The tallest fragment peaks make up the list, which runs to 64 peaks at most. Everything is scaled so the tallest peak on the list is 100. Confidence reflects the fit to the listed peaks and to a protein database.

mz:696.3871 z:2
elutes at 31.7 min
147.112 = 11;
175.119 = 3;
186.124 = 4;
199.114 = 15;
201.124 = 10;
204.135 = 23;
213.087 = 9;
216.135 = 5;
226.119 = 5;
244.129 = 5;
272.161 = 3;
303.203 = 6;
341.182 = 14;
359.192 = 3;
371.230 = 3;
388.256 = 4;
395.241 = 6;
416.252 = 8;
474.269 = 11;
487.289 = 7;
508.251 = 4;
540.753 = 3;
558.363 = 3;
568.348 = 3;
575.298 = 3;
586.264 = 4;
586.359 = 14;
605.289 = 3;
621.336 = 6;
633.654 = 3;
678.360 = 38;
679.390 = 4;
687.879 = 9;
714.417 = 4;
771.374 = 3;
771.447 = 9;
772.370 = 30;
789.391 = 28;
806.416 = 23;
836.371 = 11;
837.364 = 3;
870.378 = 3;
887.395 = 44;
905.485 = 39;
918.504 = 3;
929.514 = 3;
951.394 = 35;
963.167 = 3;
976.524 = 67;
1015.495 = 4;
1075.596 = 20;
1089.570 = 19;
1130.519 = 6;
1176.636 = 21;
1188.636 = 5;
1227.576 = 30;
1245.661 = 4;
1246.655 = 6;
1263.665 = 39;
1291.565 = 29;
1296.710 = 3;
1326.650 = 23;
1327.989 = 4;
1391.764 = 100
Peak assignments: {"y1 +K": 147.112, "y2 +G": 204.135, "y3 +V": 303.203, "y5 +GN": 474.269, "y6 +F": 621.336, "y7 +G": 678.360, "y8 +Q": 806.416, "y9 +V": 905.485, "y10 +A": 976.524, "y11 +V": 1075.596, "y12 +T": 1176.636, "y13 +S": 1263.665, "b2 +KS": 216.135, "b4 +TV": 416.252, "b5 +A": 487.289, "b6 +V": 586.359, "b7 +Q": 714.417, "b8 +G": 771.447, "b9 +F": 918.504, "b11 +GN": 1089.570, "b12 +V": 1188.636, "b13 +G": 1245.661, "y2-H2O": 186.124, "y8-NH3": 789.391, "y13-NH3": 1246.655, "b6-H2O": 568.348, "a4": 388.256, "a6": 558.363, "prec-NH3^2+": 687.879, "prec": 1391.764, "internal TV": 201.124, "internal TVA": 272.161, "internal STVA": 359.192, "internal TVAV": 371.230}
Proposed sequence: KSTVAVQGFGNVGK - 99%
PTMs: none; Molecular formula: C61H102N18O19; Mass error: +2.0 ppm; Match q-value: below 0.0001; Precursor neutral mass: 1390.760 Da

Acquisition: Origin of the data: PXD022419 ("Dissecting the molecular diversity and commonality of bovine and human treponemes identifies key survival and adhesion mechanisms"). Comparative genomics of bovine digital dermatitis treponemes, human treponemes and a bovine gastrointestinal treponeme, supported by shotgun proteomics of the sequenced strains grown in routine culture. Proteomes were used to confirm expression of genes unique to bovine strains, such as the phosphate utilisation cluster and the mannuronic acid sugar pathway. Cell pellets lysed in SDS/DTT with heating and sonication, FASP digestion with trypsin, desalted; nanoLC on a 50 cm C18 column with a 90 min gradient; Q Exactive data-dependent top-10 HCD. Conditions of this sample: organism: Treponema phagedenis; material: cell pellet. Enzyme used for proteolysis: trypsin. MS instrument: Q Exactive.